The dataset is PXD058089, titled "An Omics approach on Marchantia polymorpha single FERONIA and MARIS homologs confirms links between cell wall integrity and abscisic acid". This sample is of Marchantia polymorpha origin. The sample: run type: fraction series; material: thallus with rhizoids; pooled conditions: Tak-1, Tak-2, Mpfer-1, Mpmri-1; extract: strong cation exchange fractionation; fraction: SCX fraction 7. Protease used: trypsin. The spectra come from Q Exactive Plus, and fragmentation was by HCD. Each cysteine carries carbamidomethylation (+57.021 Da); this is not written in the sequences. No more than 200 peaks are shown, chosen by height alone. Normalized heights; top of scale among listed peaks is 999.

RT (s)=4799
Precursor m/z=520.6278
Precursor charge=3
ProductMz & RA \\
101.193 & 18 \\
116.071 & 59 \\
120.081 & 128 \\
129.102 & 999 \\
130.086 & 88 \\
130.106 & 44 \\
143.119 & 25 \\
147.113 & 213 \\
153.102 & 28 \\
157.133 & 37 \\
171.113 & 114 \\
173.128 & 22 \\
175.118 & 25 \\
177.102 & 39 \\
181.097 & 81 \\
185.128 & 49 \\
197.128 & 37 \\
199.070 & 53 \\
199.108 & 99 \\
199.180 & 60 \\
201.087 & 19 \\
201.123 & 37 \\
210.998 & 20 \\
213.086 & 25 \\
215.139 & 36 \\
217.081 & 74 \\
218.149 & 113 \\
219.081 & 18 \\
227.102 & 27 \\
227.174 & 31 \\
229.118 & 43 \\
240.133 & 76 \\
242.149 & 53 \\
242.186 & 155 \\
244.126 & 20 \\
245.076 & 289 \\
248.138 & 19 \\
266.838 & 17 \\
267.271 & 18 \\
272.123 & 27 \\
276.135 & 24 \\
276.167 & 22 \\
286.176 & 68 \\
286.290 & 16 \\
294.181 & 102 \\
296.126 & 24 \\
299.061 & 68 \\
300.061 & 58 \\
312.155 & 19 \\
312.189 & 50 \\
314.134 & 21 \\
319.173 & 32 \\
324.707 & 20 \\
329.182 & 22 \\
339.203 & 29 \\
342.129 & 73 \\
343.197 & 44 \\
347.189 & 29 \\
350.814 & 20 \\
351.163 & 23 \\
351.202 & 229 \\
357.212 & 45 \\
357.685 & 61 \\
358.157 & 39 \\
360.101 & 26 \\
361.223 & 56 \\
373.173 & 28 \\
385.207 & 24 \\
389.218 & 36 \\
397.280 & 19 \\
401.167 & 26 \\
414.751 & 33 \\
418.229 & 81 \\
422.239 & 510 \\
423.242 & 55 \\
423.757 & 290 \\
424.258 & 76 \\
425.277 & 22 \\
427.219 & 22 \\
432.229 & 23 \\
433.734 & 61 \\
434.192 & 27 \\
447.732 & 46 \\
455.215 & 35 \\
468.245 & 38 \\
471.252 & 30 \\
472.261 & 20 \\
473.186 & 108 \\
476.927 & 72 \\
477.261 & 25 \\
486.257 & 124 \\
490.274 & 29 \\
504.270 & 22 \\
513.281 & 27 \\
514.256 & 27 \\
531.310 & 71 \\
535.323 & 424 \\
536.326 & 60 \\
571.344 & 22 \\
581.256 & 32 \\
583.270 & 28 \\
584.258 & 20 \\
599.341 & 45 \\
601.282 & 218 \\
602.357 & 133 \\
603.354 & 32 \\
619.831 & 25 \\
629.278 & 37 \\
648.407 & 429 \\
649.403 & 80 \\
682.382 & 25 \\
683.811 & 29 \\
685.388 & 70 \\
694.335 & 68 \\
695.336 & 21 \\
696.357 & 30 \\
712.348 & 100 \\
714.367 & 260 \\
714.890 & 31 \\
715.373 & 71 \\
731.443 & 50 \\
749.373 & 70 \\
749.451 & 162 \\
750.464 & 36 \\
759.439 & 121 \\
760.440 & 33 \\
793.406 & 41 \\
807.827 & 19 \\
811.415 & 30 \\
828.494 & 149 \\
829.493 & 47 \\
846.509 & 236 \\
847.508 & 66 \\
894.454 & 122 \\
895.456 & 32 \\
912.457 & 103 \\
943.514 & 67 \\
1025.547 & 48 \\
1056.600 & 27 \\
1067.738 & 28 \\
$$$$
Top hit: IKN[Deamidated]EIDPTLIAGFK (confidence 99%)
Modified residues: deamidation on N3
Formula: C72H118N16O22
Theoretical neutral mass: 1558.8607 Da
Share of listed intensity explained: 72%
Bond coverage: 12 of 13
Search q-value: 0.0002
Neutral mass: 1558.862 Da
Order not fixed by the main ion series: I1-K2
Explained peaks: 120.081 [F immonium] | 129.102 [y(1)-18] | 130.086 [y(1)-17] | 130.106 [y(1)-18 M+1] | 147.113 [y(1)] | 157.133 [internal IA-28] | 171.113 [internal PT-28] | 181.097 [internal PT-18] | 185.128 [internal IA] | 197.128 [internal TL-18] | 199.108 [internal PT] | 199.180 [internal LI-28] | 201.123 [internal ID-28] | 213.086 [internal DP] | 215.139 [internal TL] | 217.081 [internal N[Deamidated]E-28] | 227.174 [internal LI] | 229.118 [internal ID] | 242.149 [internal IAG] | 242.186 [b(2)] | 244.126 [internal KN[Deamidated]] | 245.076 [internal N[Deamidated]E] | 276.135 [internal AGF] | 294.181 [y(2)] | 296.126 [internal DPT-18] | 312.189 [internal PTL] | 314.134 [internal DPT] | 324.707 [y(6)(2+)] | 339.203 [b(3)-18] | 351.202 [y(3)] | 357.212 [b(3)] | 357.685 [b(6)(2+)] | 358.157 [internal N[Deamidated]EI] | 373.173 [internal KN[Deamidated]E] | 389.218 [internal IAGF] | 414.751 [y(8)-18(2+)] | 422.239 [y(4)] | 423.242 [y(4) M+1] | 423.757 [y(8)(2+)] | 424.258 [y(8)(2+) M+1] | 425.277 [internal PTLI] | 427.219 [internal IDPT] | 447.732 [b(8)-18(2+)] | 455.215 [internal EIDP] | 468.245 [b(4)-18] | 472.261 [y(9)-18(2+)] | 473.186 [internal N[Deamidated]EID] | 486.257 [b(4)] | 504.270 [b(9)-18(2+)] | 513.281 [b(9)(2+)] | 535.323 [y(5)] | 536.326 [y(5) M+1] | 571.344 [a(5)] | 599.341 [b(5)] | 648.407 [y(6)] | 696.357 [b(6)-18] | 714.367 [b(6)] | 714.890 [y(13)-18(2+)] | 715.373 [b(6) M+1] | 731.443 [y(7)-18] | 749.451 [y(7)] | 793.406 [b(7)-18] | 811.415 [b(7)] | 828.494 [y(8)-18] | 829.493 [y(8)-18 M+1] | 846.509 [y(8)] | 847.508 [y(8) M+1] | 894.454 [b(8)-18] | 895.456 [b(8)-18 M+1] | 912.457 [b(8)] | 943.514 [y(9)-18] | 1025.547 [b(9)] | 1056.600 [y(10)-18]